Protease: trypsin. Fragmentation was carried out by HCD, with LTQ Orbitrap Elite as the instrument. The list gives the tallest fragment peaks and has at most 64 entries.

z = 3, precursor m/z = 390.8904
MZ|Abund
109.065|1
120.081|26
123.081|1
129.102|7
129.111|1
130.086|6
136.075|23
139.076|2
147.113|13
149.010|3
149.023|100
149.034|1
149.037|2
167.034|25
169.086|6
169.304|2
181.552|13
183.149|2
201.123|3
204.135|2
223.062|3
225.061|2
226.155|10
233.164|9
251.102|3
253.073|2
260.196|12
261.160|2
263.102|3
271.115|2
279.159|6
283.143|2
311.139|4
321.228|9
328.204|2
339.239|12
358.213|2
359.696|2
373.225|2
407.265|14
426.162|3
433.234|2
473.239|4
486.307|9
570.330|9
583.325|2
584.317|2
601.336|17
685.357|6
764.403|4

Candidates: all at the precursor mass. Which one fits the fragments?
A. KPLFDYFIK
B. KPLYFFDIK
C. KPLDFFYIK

The answer is A.

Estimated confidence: confident
Peak identities:
immonium F	120.081
immonium Y	136.075
b5	601.336
y3	407.265
y1	147.113
b3	339.239
y2	260.196
b2	226.155
internal LF-CO	233.164
y4	570.330
b4	486.307
b3-H2O	321.228
y1-H2O	129.102
y1-NH3	130.086
y5	685.357
internal YF	311.139
internal PLFD	473.239
b6	764.403
internal FDY	426.162
internal FD	263.102
internal YF-CO	283.143
b5-H2O	583.325
internal LF	261.160
internal PLF	358.213
y3 2+	204.135